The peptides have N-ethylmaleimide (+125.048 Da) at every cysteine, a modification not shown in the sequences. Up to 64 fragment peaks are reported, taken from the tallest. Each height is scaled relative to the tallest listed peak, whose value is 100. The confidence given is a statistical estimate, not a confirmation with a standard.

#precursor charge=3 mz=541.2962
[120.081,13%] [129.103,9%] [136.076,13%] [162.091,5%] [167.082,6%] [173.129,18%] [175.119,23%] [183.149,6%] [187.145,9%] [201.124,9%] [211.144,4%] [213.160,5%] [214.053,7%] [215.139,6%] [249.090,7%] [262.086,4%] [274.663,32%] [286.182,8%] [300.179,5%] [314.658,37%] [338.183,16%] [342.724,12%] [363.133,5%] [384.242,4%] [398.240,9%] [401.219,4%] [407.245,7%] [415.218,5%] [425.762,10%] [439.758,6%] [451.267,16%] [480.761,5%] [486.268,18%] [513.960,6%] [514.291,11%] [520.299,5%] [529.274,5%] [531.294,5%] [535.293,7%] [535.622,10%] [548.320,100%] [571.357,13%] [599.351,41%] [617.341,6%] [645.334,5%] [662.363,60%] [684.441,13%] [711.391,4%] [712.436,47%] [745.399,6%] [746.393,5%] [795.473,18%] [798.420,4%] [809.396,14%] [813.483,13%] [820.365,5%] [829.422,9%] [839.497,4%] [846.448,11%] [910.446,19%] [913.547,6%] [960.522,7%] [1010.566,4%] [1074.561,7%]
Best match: TLRDIITM(+15.99)NPLYR
ID confidence: confident, 99%
Alternatives: -
PTMs: oxidation on M8; Formula: C71H120N20O21S; Theoretical neutral mass: 1620.8658 Da; Mass error: +0.6 ppm; Explained intensity: 73%; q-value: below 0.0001; From protein: Lon protease homolog, mitochondrial (Lon, Q7KUT2); Position in protein: 340-352; Organism: Drosophila melanogaster
Labelled peaks: 136.076 imm(Y), 175.119 y1, 183.149 internal PL-CO, 187.145 a2, 211.144 internal PL, 215.139 b2, 249.090 internal TM(+15.99), 262.086 internal M(+15.99)N, 274.663 y4²⁺, 300.179 b5²⁺, 338.183 y2, 363.133 internal TM(+15.99)N, 398.240 b7-H2O²⁺, 407.245 b7²⁺, 451.267 y3, 480.761 b8²⁺, 486.268 b4, 529.274 b9-NH3²⁺, 531.294 y4-NH3, 535.293 parent-H2O³⁺, 535.622 parent-NH3³⁺, 548.320 y4, 571.357 a5, 599.351 b5, 645.334 y5-NH3, 662.363 y5, 684.441 a6, 712.436 b6, 745.399 y6-CH4SO, 795.473 b7-H2O, 809.396 y6, 813.483 b7, 846.448 y7-CH4SO, 910.446 y7, 960.522 b8, 1010.566 b9-CH4SO, 1074.561 b9

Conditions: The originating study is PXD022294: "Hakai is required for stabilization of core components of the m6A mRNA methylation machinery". The sample material stems from Drosophila melanogaster. Proteins were subjected to digestion with trypsin. Mass spectrometer Q Exactive Plus, fragmentation HCD.